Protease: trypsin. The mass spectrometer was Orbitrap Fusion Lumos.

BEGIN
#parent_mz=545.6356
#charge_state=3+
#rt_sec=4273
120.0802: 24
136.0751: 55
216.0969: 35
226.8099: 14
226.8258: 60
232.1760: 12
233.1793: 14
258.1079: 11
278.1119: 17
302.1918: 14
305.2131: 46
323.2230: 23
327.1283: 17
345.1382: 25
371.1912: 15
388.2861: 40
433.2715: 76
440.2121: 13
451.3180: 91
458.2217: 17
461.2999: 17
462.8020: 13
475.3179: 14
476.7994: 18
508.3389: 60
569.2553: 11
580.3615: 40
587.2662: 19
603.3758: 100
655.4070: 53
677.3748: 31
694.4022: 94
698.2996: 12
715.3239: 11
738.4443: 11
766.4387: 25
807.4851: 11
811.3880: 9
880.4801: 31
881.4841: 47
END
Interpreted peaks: y1 451.3180; y2 580.3615; y3 694.4022; y4 807.4851; b2 216.0969; b3 345.1382; b4 458.2217; b5 587.2662; b6 715.3239; y3-NH3 677.3748; b3-H2O 327.1283; b4-H2O 440.2121; b5-H2O 569.2553; b6-NH3 698.2996; b7-NH3 811.3880; internal-LEQ 371.1912; whole tag 305.2131
Possible identities:
1) NTELEQLINEK[TMTpro]: firm
Modifications: a TMTpro tag on K11
Molecular formula: C64[13C]7H120N16[15N]2O25
Calculated monoisotopic mass: 1633.8848 Da
Precursor mass error: +0.1 ppm
Bonds covered: 9 of 10
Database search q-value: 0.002